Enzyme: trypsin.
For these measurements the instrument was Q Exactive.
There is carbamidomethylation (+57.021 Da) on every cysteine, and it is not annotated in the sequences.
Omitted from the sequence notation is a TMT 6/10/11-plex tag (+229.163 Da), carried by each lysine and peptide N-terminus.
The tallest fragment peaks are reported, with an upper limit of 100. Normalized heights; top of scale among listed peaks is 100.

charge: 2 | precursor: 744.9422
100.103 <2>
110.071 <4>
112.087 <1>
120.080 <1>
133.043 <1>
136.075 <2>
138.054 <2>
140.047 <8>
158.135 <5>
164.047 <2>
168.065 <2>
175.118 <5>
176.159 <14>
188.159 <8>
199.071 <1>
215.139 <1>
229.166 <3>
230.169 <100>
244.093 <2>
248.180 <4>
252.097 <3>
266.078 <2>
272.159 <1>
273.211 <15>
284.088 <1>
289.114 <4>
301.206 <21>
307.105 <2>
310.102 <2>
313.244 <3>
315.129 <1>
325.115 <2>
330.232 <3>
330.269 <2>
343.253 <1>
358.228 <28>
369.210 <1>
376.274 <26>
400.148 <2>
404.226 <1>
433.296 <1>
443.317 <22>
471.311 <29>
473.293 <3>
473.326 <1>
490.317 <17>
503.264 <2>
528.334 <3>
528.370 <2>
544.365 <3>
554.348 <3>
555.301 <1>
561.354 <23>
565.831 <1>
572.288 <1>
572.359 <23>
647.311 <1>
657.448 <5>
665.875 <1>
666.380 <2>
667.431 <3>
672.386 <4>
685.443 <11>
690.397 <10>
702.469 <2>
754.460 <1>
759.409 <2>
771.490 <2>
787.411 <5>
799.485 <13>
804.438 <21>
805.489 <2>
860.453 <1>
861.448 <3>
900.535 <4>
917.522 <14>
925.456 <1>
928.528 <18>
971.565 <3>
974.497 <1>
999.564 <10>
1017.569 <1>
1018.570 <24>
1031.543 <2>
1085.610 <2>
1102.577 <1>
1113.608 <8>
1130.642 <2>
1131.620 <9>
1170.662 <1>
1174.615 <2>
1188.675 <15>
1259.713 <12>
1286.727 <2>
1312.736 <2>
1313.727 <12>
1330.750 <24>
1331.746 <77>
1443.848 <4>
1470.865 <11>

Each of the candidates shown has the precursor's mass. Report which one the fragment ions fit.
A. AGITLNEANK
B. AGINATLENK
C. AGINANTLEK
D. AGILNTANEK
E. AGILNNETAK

Option A: AGITLNEANK. Matches (b and y ions) = 17 for A, 9 for B, 7 for C, 9 for D and 7 for E.

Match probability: 99%
Annotation: {"int(IT)": 215.139, "whole tag": 230.169, "int(NE)": 244.093, "int(GIT)": 272.159, "a1": 273.211, "b1": 301.206, "int(NEA)": 315.129, "a2": 330.232, "b2": 358.228, "y1": 376.274, "a3": 443.317, "b3": 471.311, "y2-NH3": 473.293, "y2": 490.317, "a4": 544.365, "b4-H2O": 554.348, "y3": 561.354, "b4": 572.359, "a5": 657.448, "b5-H2O": 667.431, "y4-H2O": 672.386, "b5": 685.443, "y4": 690.397, "a6": 771.490, "y5-NH3": 787.411, "b6": 799.485, "y5": 804.438, "a7": 900.535, "y6": 917.522, "b7": 928.528, "a8": 971.565, "b8": 999.564, "y7": 1018.570, "a9": 1085.610, "b9": 1113.608, "y9-H2O": 1170.662, "y9": 1188.675}